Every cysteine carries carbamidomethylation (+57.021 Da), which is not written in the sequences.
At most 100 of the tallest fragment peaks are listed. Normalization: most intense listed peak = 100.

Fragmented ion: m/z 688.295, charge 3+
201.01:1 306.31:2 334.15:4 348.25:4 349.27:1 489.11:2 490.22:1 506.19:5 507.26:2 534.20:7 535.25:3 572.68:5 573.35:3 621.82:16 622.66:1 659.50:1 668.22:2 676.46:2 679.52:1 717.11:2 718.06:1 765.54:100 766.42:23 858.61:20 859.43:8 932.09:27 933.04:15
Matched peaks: 765.54: y13++ | 858.61: y14++ +W | 932.09: y15++ +F | 621.82: y15+++ | 201.01: b2 +AE | 348.25: b3 +F | 534.20: b4 +W | 506.19: a4 | 535.25: b4 M+1
What it could be:
* AEFWPDWDDCITHGGTR (prob. 90%)
Chemical formula: C91H123N25O29S; Backbone bonds with an ion: 3 of 16; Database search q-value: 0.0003; Observed mass: 2061.863 Da; Residues whose order the peaks leave open: A1-E2, P5-R17

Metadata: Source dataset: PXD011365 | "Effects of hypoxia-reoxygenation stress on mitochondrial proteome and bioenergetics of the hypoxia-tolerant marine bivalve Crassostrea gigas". Source organism: Magallana gigas. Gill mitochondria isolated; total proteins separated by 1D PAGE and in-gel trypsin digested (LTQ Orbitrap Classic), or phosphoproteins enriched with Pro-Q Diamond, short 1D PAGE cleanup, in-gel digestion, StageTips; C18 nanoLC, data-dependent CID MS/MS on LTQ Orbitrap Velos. Protease for the digest: trypsin. Expect fragment mass errors of up to 0.5 m/z.